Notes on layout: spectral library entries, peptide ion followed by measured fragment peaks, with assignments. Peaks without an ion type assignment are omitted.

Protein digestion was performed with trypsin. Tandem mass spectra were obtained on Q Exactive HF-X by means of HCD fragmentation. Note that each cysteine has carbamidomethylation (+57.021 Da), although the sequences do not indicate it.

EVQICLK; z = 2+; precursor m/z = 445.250
- 420.233 / 100 [y3]
- 201.126 / 97 [a2]
- 533.318 / 78 [y4]
- 644.352 / 75 [y5-NH3]
- 661.377 / 63 [y5]
- 339.171 / 61 [b3-H2O]
- 147.115 / 44 [y1]
- 101.073 / 43 [imm(Q)]
- 211.110 / 42 [b2-H2O]
- 129.104 / 37 [y1-H2O]
- 260.200 / 35 [y2]
- 130.088 / 20 [y1-NH3]
- 274.126 / 17 [internal-IC]
- 246.130 / 15 [internal-IC-CO]
- 228.138 / 13 [internal-VQ]
- 229.120 / 11 [b2]
- 133.045 / 10 [imm(C(cam))]
- 102.057 / 9 [a1]
- 403.210 / 6 [y3-NH3]
- 214.158 / 6 [internal-QI-CO]
- 387.210 / 5 [internal-ICL]
- 242.154 / 5 [internal-QI]
- 452.254 / 5 [b4-H2O]
- 242.189 / 5 [y2-H2O]
- 760.444 / 4 [y6]
- 200.142 / 3 [internal-VQ-CO]
- 515.271 / 3 [internal-QICL]
- 331.194 / 3 [y5²⁺]
- 380.728 / 3 [y6²⁺]
Confidence in the match: almost certain

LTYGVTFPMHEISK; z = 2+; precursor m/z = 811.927
- 120.083 / 100 [imm(F)]
- 136.078 / 72 [imm(Y)]
- 147.115 / 65 [y1]
- 110.073 / 63 [imm(H)]
- 1089.557 / 57 [y9]
- 129.104 / 45 [y1-H2O]
- 130.088 / 41 [y1-NH3]
- 988.506 / 32 [y8]
- 215.142 / 28 [b2]
- 1245.650 / 23 [y11]
- 258.148 / 23 [internal-GVT]
- 704.859 / 22 [y12²⁺]
- 187.147 / 21 [a2]
- 102.057 / 20 [imm(E)]
- 421.219 / 17 [y7²⁺]
- 435.230 / 17 [b4]
- 360.196 / 16 [b3-H2O]
Confidence in the match: almost certain

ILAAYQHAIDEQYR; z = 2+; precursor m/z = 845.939
- 1031.503 / 100 [y8]
- 894.443 / 73 [y7]
- 732.857 / 67 [y12²⁺]
- 298.216 / 56 [b3]
- 227.179 / 51 [b2]
- 595.292 / 50 [y4]
- 1159.564 / 45 [y9]
- 697.338 / 39 [y11²⁺]
- 823.405 / 39 [y6]
- 199.183 / 36 [a2]
- 710.319 / 31 [y5]
- 1322.633 / 31 [y10]
- 369.254 / 30 [b4]
- 789.399 / 26 [y13²⁺]
- 516.256 / 24 [y8²⁺]
- 661.817 / 20 [y10²⁺]
- 1464.711 / 19 [y12]
- 837.434 / 18 [parent-NH3²⁺]
- 868.479 / 18 [b8]
- 175.122 / 17 [y1]
- 571.275 / 17 [y9-H2O²⁺]
- 419.234 / 17 [internal-LAAY]
- 797.441 / 17 [b7]
- 256.169 / 15 [internal-LAA]
- 1096.595 / 15 [b10]
- 466.246 / 14 [y3]
- 836.938 / 14 [parent-H2O²⁺]
- 1393.661 / 12 [y11]
- 1142.538 / 11 [y9-NH3]
- 341.260 / 11 [a4]
- 532.322 / 11 [b5]
- 136.077 / 10 [imm(Y)]
- 981.568 / 10 [b9]
- 292.133 / 9 [internal-YQ]
- 306.149 / 8 [internal-AAY]
- 660.385 / 8 [b6]
- 580.283 / 8 [y9²⁺]
- 338.188 / 7 [y2]
- 769.449 / 7 [a7]
- 110.073 / 7 [imm(H)]
Confidence in the match: almost certain